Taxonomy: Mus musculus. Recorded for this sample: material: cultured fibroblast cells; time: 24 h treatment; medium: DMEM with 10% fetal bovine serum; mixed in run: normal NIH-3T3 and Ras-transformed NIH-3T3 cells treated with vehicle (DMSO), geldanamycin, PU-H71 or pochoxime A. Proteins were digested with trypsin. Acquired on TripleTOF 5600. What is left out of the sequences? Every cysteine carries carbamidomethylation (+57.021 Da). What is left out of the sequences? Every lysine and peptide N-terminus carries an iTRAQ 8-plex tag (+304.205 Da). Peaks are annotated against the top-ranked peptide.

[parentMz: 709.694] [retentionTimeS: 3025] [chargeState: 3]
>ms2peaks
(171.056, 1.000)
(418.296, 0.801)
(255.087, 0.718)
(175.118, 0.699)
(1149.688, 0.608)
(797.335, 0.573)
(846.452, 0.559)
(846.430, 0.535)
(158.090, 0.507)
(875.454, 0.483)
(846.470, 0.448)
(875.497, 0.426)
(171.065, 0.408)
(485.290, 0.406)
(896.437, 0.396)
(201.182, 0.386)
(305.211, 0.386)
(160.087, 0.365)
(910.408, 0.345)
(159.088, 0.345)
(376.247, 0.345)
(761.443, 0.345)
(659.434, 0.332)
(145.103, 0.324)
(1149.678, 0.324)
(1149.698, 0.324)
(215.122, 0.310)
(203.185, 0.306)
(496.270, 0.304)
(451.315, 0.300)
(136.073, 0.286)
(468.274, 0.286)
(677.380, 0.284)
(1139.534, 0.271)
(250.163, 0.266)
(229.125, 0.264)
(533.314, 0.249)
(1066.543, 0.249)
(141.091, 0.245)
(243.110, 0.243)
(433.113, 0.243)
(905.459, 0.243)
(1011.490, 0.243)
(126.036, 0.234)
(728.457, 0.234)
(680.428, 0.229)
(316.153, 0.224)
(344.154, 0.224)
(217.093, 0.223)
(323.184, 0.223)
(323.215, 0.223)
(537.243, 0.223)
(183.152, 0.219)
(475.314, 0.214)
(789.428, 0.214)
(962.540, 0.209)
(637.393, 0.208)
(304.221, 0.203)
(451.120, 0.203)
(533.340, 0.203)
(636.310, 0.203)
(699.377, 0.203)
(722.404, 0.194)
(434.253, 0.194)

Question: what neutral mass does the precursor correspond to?
Multiplying (m/z − 1.00728) by 3 gives a neutral mass of 2126.060 Da.

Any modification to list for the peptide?
No modifications to list.

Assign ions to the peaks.
175.118 = y1, 160.087 = y3++, 537.243 = y5, 797.335 = y7, 910.408 = y8, 1139.534 = y10, 418.296 = b1, 533.314 = b2, 761.443 = b4, 158.090 = y1-NH3, 217.093 = y4-NH3++, 305.211 = whole tag

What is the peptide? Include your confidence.
IDLDNIQTIMESMGSR, 0.99